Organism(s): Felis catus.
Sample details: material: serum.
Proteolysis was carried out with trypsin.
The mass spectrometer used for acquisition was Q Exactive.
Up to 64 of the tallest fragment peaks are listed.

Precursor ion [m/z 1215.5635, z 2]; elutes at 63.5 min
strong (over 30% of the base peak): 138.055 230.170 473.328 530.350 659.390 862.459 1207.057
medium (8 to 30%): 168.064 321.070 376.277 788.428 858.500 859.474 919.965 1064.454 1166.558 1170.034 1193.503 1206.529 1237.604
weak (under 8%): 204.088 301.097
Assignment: C[+57.0215]C[+57.0215]AAEDK[+229.1629]EAC[+57.0215]FAEEGPK[+229.1629]
Posterior probability: 0.99
Modifications: carbamidomethylation on C1, carbamidomethylation on C2, a TMT 6/10/11-plex tag on K7, carbamidomethylation on C10 and a TMT 6/10/11-plex tag on K17
Theoretical neutral mass: 2429.1067 Da
From protein: Albumin (ALB, P49064)
Species: Felis catus
Assigned peaks:
m/z 230.170: tag ion
m/z 530.350: y3
m/z 862.459: y11++
m/z 1207.057: precursor-NH3++
m/z 473.328: y2
m/z 659.390: y4
m/z 1237.604: y9
m/z 1166.558: y8
m/z 919.965: y12++
m/z 321.070: b2
m/z 788.428: y5
m/z 859.474: y6
m/z 1193.503: b8
m/z 376.277: y1
m/z 1064.454: b7